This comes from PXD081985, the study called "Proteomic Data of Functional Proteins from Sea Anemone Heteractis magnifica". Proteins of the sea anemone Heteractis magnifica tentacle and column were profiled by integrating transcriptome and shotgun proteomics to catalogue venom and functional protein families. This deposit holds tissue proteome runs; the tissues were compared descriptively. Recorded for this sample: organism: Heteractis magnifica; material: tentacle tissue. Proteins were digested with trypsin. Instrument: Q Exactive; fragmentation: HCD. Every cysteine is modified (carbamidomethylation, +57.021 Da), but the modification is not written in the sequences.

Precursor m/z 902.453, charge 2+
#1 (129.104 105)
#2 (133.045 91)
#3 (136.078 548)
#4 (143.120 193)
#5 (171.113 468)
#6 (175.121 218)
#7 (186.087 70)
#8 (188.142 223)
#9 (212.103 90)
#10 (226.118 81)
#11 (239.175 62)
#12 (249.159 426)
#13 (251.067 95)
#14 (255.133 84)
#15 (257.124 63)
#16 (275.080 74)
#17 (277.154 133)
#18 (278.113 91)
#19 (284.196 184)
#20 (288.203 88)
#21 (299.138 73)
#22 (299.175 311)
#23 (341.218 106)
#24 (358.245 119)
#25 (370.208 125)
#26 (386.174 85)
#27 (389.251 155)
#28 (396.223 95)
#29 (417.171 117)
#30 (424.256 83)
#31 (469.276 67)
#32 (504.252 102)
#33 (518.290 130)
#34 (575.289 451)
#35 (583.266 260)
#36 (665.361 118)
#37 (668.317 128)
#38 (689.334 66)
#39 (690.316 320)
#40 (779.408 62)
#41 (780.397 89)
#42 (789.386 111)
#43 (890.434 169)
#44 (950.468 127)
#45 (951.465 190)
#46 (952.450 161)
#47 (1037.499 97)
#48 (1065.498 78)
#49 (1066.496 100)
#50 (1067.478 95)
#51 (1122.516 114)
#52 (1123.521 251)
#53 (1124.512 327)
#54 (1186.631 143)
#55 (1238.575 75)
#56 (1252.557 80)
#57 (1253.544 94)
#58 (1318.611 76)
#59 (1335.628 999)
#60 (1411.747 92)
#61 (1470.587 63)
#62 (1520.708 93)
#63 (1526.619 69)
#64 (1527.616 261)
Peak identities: y1 +R = 175.121 | y5 = 504.252 | y6 +A = 575.289 | y7 +N[Deamidated] = 690.316 | y8 +V = 789.386 | y9 +T = 890.434 | y10 +F = 1037.499 | y12 +NS = 1238.575 | y13 +P = 1335.628 | y13²⁺ = 668.317 | y15 +GQ = 1520.708 | b2 +AV = 171.113 | b3 +L = 284.196 | b4 +G = 341.218 | b5 +Q = 469.276 | y13-NH3 = 1318.611 | a2 = 143.120 | internal-GQ = 186.087 | internal-PN = 212.103 | internal-QP = 226.118 | internal-LGQP = 396.223
Best hit: AVLGQPNSFTVN[Deamidated]ASNAGR [very strong]
PTMs: deamidation on N12 | Elemental formula: C76H122N24O27 | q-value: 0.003 | Measured neutral mass: 1802.891 Da